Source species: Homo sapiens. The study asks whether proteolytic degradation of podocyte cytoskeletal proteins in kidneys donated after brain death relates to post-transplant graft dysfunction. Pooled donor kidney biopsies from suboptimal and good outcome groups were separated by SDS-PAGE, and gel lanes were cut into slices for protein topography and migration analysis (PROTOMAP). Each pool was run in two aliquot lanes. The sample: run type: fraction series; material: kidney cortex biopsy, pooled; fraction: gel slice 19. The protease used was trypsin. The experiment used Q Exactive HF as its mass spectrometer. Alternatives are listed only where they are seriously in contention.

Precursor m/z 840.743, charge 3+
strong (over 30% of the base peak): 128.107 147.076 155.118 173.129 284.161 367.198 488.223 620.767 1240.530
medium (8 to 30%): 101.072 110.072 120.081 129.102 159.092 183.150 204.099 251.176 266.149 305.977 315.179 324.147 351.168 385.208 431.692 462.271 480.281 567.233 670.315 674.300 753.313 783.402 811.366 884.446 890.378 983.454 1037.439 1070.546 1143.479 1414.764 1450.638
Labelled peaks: y1 +Q at 147.076 | y2 +G at 204.099 | y3 +F at 351.168 | y4 +H at 488.223 | y5 +W at 674.300 | y6 +H at 811.366 | y8 +TA at 983.454 | y9 +C[Carbamidomethyl] at 1143.479 | y10 +P at 1240.530 | y10^2+ at 620.767 | b2 +[Acetyl]-LQ at 284.161 | b3 +T at 385.208 | b8 at 1070.546 | b2-H2O at 266.149 | b3-H2O at 367.198 | b4-H2O at 480.281 | a1 at 128.107 | int(HW) at 324.147 | int(PC[Carbamidomethyl]TAH) at 567.233 | int(PC[Carbamidomethyl]TAHW) at 753.313 | Imm-Q at 101.072 | Imm-H at 110.072 | Imm-F at 120.081 | Imm-W at 159.092
Rank 1: [Acetyl]-LQTIWKEEPIPC[Carbamidomethyl]TAHWHFGQ
Probability correct: 0.90
Next best: -
Modifications: acetylation on the N-terminus and carbamidomethylation on C12
Molecular formula: C117H166N30O31S
Calculated monoisotopic mass: 2519.2056 Da
Bond coverage: 12 of 19
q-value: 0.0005
From protein: Ribosyldihydronicotinamide dehydrogenase [quinone] (NQO2, P16083)
Protein's organism: Homo sapiens
Neutral mass: 2519.207 Da
Order not fixed by the main ion series: L1-Q2, I4-E8, P9-I10, T13-A14